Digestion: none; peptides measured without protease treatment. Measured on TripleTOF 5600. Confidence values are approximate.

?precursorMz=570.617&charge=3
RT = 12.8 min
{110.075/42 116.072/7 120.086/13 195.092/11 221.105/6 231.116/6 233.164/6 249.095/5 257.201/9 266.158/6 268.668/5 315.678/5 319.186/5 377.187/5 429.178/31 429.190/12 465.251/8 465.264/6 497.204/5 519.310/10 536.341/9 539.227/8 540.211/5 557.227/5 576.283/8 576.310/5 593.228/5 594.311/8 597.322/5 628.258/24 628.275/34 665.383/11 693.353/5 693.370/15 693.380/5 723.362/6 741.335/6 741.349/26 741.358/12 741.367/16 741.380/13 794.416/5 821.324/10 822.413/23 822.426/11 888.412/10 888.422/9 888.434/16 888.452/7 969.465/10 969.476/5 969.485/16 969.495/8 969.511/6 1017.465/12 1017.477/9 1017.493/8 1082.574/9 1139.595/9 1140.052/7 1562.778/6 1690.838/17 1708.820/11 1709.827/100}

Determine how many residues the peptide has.
Its length is 15 residues.

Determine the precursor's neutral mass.
Evaluating 3 × (m/z − 1.00728) gives 1708.829 Da.

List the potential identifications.
1. HKAQVEEFLAQHGSE [0.99]

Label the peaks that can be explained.
y4 at 429.178, y5 +Q at 557.227, y6 +A at 628.275, y7 +L at 741.349, y8 +F at 888.422, y9 +E at 1017.465, b2 +HK at 266.158, b4 +AQ at 465.251, b6 +VE at 693.370, b7 +E at 822.413, b8 +F at 969.476, b9 +L at 1082.574, b14 at 1562.778, y5-H2O at 539.227, y5-NH3 at 540.211, y7-H2O at 723.362, b3-H2O at 319.186, a1 at 110.075, a6 at 665.383, a7 at 794.416, precursor at 1709.827